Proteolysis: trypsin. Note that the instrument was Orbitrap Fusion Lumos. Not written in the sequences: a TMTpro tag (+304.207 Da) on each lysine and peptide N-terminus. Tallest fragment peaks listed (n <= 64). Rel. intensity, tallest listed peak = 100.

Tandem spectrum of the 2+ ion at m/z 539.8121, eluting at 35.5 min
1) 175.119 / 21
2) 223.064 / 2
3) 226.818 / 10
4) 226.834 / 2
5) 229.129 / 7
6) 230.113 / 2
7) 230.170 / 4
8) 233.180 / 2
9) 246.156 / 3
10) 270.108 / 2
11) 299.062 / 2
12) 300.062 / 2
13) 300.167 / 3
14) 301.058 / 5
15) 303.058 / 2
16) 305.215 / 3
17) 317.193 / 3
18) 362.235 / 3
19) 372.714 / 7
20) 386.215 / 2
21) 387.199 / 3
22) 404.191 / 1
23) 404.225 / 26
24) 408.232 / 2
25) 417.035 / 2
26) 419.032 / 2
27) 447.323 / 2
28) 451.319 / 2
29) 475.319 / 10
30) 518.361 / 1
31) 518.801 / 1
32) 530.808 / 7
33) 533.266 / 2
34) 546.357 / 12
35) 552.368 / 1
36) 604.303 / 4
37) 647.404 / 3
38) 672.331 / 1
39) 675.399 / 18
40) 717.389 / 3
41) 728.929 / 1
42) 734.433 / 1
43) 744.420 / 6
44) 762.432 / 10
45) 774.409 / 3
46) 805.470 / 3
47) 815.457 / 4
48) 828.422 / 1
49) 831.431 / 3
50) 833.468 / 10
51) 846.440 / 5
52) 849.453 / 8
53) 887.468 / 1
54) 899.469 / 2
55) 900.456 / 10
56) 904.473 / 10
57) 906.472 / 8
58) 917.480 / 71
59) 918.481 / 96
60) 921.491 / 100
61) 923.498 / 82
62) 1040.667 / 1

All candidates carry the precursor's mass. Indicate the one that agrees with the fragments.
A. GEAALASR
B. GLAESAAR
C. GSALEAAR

Candidate B: GLAESAAR. A count of matched b and y ions gives 3 for A, 13 for B and 7 for C.

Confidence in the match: confident
Identified fragments: y1 at 175.119; y2 at 246.156; y3 at 317.193; y4 at 404.225; y5 at 533.266; y6 at 604.303; y7 at 717.389; b1 at 362.235; b2 at 475.319; b3 at 546.357; b4 at 675.399; b5 at 762.432; b6 at 833.468; y2-NH3 at 229.129; y3-NH3 at 300.167; y4-H2O at 386.215; y4-NH3 at 387.199; b5-H2O at 744.420; b6-H2O at 815.457; a2 at 447.323; a3 at 518.361; a4 at 647.404; a5 at 734.433; a6 at 805.470; prec-H2O^2 at 530.808; SAA internal at 230.113; tag ion at 305.215